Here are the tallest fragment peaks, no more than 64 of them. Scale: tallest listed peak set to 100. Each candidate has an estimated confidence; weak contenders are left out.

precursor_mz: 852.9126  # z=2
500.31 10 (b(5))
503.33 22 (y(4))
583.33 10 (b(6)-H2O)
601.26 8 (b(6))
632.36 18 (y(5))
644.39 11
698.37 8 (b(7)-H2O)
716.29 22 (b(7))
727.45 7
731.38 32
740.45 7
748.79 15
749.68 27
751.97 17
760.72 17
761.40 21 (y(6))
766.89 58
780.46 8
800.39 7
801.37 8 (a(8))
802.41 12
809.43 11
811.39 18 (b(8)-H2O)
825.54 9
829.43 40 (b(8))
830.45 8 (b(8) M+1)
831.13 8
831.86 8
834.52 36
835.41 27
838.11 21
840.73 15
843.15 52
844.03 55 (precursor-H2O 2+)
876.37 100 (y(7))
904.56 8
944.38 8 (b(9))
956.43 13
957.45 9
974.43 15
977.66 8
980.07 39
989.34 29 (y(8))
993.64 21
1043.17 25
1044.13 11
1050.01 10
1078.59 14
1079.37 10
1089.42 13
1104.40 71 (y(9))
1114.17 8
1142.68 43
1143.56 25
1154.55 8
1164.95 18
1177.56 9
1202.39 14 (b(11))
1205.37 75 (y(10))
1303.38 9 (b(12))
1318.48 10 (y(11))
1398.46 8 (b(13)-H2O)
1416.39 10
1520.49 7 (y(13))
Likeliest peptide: ALSDLTDIDEETLNR - high, 90%
PTMs: none
Molecular formula: C70H117N19O30
Calculated monoisotopic mass: 1703.8214 Da
Precursor mass error: -6.3 ppm
Cleavages seen: 10 of 14
Source protein: Laminin subunit gamma-2 (BEMITA_LOCUS5419, A0A9P0G4M0)
Observed mass: 1703.811 Da
Residues the ladder does not order: A1-L2, S3-D4, L13-R15

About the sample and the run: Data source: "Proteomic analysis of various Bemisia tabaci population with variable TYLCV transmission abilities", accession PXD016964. Organism of origin: Bemisia tabaci. Peptides were produced with trypsin as the protease. Mass spectrometer used: LTQ Orbitrap Velos. MS2 resolution: low (0.5 m/z tolerance).